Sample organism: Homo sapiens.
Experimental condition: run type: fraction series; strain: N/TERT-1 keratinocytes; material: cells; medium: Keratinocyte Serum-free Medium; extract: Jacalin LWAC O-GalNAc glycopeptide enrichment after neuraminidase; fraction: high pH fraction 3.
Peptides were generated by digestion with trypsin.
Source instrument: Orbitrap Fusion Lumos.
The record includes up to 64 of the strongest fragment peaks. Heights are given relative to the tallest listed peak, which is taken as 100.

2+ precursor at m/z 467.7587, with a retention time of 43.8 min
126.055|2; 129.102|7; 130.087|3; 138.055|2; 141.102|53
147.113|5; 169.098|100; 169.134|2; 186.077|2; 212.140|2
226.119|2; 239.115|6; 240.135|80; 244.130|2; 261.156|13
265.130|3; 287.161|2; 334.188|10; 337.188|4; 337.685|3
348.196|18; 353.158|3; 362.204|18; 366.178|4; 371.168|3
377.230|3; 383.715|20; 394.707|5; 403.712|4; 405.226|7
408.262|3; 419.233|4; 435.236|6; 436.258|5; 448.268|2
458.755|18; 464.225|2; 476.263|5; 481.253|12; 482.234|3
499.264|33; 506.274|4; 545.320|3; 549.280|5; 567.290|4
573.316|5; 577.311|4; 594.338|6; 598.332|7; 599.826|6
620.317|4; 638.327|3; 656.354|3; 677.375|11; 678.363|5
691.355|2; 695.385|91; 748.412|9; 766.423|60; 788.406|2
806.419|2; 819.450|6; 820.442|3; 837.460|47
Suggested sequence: PAAPVHTNK
Probability correct: 0.99
Precursor mass error: -0.4 ppm; Matched intensity: 90%; Backbone bonds with an ion: 8 of 8; Precursor neutral mass: 933.503 Da; Order not shown by the fragments: none
Fragment matches: 129.102 [y1-H2O]; 130.087 [y1-NH3]; 141.102 [a2]; 147.113 [y1]; 169.098 [b2]; 212.140 [a3]; 239.115 [int HT]; 240.135 [b3]; 244.130 [y2-NH3]; 261.156 [y2]; 287.161 [b6 2+]; 334.188 [int PVH]; 337.188 [b4]; 337.685 [b7 2+]; 348.196 [y6 2+]; 353.158 [int HTN]; 362.204 [y3]; 383.715 [y7 2+]; 394.707 [b8 2+]; 405.226 [int APVH]; 408.262 [a5]; 419.233 [y8 2+]; 435.236 [int PVHT]; 436.258 [b5]; 458.755 [precursor-H2O 2+]; 481.253 [y4-H2O]; 482.234 [y4-NH3]; 499.264 [y4]; 545.320 [a6]; 549.280 [int PVHTN]; 573.316 [b6]; 598.332 [y5]; 656.354 [b7-H2O]; 677.375 [y6-H2O]; 678.363 [y6-NH3]; 695.385 [y6]; 748.412 [y7-H2O]; 766.423 [y7]; 788.406 [b8]; 819.450 [y8-H2O]; 837.460 [y8]